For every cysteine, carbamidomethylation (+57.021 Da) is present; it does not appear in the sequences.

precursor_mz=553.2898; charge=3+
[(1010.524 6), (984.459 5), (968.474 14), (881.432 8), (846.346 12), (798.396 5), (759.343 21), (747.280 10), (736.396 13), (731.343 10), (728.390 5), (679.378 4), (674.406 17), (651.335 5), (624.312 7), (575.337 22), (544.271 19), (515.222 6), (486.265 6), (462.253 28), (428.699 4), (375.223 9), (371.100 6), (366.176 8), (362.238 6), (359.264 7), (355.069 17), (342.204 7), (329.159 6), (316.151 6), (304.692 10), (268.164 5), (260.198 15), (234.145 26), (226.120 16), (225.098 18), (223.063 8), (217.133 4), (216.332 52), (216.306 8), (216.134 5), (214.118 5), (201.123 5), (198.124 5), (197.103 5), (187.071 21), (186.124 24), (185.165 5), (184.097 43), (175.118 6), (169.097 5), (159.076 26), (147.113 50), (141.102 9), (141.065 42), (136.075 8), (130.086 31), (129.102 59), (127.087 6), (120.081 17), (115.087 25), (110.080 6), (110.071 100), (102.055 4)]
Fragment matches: 147.11 (y1), 234.15 (y2), 462.25 (y3), 575.34 (y4), 674.41 (y5), 736.40 (y12++), 187.07 (b2), 515.22 (b5), 759.34 (b7), 428.70 (b8++), 984.46 (b9), 129.10 (y1-H2O), 130.09 (y1-NH3), 216.13 (y2-H2O), 159.08 (a2), 731.34 (a7), 120.08 (immonium F)
What it could be:
1. ADDGRPFPQVIK(succ)SK (firm, 99%)
Mass error: +0.3 ppm
Matched intensity: 37%
Bonds covered: 9 of 13

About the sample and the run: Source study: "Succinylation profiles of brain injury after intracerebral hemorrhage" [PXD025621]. Species of origin: Mus musculus. Experimental condition: strain: C57BL/6; material: brain tissue; treatment: sham (saline injection); time: 3 days after surgery; extract: succinyllysine-enriched peptides. Proteolysis was carried out with trypsin. Spectra were acquired by HCD fragmentation; the instrument was Q Exactive HF.